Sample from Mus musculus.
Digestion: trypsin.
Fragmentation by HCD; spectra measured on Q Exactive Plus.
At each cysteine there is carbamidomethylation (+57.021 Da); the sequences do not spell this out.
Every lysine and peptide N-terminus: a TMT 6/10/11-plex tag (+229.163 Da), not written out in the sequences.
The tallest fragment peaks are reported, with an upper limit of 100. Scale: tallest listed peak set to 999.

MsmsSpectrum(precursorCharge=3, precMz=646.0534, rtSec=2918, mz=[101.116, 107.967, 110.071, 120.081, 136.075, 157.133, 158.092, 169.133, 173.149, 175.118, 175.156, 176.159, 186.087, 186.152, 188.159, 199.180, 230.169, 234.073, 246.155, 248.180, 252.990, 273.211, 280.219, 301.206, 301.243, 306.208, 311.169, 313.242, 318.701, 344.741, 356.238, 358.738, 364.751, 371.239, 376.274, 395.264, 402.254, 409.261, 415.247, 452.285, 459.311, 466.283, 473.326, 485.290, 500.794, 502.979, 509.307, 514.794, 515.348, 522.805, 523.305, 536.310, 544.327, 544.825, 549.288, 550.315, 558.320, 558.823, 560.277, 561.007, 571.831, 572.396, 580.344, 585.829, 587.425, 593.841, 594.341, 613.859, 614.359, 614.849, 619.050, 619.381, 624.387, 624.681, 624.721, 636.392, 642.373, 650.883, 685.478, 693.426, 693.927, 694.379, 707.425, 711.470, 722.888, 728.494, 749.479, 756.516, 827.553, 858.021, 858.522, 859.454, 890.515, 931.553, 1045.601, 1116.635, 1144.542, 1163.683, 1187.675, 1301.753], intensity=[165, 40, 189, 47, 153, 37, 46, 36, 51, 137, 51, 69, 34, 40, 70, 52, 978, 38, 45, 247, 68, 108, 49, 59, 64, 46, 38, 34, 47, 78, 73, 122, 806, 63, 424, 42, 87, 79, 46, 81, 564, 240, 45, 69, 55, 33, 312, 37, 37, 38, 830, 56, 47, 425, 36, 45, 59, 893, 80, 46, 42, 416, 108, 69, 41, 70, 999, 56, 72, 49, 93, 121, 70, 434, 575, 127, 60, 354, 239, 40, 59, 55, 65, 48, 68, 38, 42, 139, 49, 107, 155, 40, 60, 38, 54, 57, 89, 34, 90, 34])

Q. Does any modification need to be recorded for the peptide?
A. Yes, it has oxidation on M10.

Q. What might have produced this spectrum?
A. KETNNAAIIM(+15.99)K, confident, 99%

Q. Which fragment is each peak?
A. 230.17 = whole tag | 318.70 = y3²⁺ | 358.74 = b2²⁺ | 376.27 = y1 | 409.26 = b3²⁺ | 459.31 = y2-CH4SO | 466.28 = b4²⁺ | 514.79 = b5-NH3²⁺ | 523.31 = y2 | 558.82 = b6²⁺ | 572.40 = y3-CH4SO | 585.83 = b7-NH3²⁺ | 587.43 = b1 | 594.34 = b7²⁺ | 624.72 = prec-CH4SO³⁺ | 636.39 = y3 | 642.37 = b8-NH3²⁺ | 650.88 = b8²⁺ | 685.48 = y4-CH4SO | 707.43 = b9²⁺ | 749.48 = y4 | 756.52 = y5-CH4SO | 827.55 = y6-CH4SO | 931.55 = b4 | 1045.60 = b5 | 1116.64 = b6 | 1187.68 = b7

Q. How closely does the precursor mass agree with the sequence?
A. Error -2.5 ppm vs. calculated m/z 646.0550.

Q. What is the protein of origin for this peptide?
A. Glia maturation factor gamma (Gmfg, Q9ERL7), residues 25 to 35.

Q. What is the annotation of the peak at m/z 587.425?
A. For m/z 587.425, the assignment is b1: the first residue (K), charge 1+.

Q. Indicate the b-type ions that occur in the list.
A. b1, b2, b3, b4, b5, b6, b7, b8 and b9.